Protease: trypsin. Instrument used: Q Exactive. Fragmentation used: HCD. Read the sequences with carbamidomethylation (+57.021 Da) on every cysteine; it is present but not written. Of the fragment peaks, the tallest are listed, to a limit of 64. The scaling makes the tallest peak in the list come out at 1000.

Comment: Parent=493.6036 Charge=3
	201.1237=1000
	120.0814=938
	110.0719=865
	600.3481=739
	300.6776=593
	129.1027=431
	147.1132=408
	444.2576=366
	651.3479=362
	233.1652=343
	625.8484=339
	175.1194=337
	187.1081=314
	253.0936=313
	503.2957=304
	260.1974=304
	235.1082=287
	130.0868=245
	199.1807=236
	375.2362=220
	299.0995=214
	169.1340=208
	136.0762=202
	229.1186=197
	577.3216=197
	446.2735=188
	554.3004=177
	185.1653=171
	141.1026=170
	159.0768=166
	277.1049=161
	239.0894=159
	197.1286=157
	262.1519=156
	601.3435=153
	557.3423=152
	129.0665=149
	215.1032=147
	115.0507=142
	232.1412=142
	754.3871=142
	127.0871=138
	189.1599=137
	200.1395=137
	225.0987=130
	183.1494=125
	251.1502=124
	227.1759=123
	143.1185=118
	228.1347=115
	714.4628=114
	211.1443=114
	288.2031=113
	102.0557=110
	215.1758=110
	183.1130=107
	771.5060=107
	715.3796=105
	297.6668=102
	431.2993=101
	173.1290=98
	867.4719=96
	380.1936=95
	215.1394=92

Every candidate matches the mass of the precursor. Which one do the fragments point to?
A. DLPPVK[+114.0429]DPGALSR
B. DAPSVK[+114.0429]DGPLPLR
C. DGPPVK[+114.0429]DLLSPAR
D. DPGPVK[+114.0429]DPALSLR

A
Matched b and y ions by option: 11 for A, 2 for B, 1 for C and 3 for D.

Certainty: near certain, 99%
Fragment annotation: 175.12 is y1 | 201.12 is a2 | 229.12 is b2 | 262.15 is y2 | 300.68 is y6++ | 375.24 is y3 | 446.27 is y4 | 503.30 is y5 | 577.32 is y10++ | 600.35 is y6 | 625.85 is y11++ | 651.35 is internal PPVK[+114.0429]D | 715.38 is y7